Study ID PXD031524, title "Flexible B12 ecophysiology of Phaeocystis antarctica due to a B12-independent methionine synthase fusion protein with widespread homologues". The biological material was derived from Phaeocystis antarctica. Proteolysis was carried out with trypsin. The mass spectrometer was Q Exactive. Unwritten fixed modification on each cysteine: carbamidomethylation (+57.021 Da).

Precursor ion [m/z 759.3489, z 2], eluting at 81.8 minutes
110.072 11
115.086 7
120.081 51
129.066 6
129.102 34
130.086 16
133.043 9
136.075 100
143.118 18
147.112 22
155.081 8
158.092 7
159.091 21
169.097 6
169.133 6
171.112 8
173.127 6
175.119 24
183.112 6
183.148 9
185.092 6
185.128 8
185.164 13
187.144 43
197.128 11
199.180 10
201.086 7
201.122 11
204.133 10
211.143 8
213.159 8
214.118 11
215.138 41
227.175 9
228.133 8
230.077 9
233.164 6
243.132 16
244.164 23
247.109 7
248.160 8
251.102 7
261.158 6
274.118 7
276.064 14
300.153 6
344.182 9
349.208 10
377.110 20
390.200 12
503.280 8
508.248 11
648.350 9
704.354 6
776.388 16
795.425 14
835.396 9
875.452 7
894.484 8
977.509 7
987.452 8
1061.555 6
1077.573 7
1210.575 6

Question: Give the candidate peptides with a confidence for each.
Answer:
1. GSYGDYVSWLADGK 99%

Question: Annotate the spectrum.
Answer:
129.102,y1-H2O
130.086,y1-NH3
136.075,imm. Y
147.112,y1
159.091,imm. W
204.133,y2
300.153,int(LAD)
390.200,y4
503.280,y5
776.388,y7
875.452,y8
1210.575,y11

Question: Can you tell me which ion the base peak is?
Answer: Ion imm. Y is the peak at m/z 136.075: the immonium ion of tyrosine.

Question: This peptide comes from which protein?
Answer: PCI domain-containing protein (PANT1444_LOCUS991, A0A7S0DX25), residues 287 to 300.

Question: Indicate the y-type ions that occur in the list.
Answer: y1, y2, y4, y5, y7, y8 and y11.

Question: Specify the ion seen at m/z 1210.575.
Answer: The identity of the m/z 1210.575 peak is y11: the last 11 residues (GDYVSWLADGK), charge 1+.